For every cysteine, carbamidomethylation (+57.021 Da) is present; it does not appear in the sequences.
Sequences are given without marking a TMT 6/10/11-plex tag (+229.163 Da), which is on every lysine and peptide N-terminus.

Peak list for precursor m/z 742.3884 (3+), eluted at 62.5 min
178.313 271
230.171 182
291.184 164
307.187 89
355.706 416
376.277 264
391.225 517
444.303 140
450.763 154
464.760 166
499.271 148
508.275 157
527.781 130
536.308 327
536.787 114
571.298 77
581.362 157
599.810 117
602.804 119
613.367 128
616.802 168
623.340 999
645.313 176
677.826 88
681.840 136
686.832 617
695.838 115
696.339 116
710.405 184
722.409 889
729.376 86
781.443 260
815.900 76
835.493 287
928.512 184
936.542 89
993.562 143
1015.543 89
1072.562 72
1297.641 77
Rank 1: TLHEAFSGCGTIVSCK (very strong)
Calculated mass: 2224.1386 Da | Backbone bonds with an ion: 14 of 15 | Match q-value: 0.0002 | Measured neutral mass: 2224.143 Da | Residues the ladder does not order: T1-L2
Peaks accounted for: 376.28 y1, 536.31 y2, 623.34 y3, 722.41 y4, 835.49 y5, 936.54 y6, 993.56 y7, 1297.64 y10, 444.30 b2, 581.36 b3, 291.18 b3^2+, 710.41 b4, 355.71 b4^2+, 781.44 b5, 391.23 b5^2+, 928.51 b6, 464.76 b6^2+, 1015.54 b7, 508.28 b7^2+, 1072.56 b8, 536.79 b8^2+, 616.80 b9^2+, 645.31 b10^2+, 695.84 b11^2+, 499.27 b7-H2O^2+, 527.78 b8-H2O^2+, 686.83 b11-H2O^2+, 230.17 whole tag, 696.34 b11^2+ isotope

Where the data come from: The biological material was derived from Arabidopsis thaliana. The sample: strain: Col-4; material: seedlings; genotype: wild type; medium: half-strength Murashige and Skoog, 1% sucrose, agar; fraction: 5. The proteins underwent trypsin digestion. Acquisition details: instrument Orbitrap Fusion Lumos, fragmentation HCD.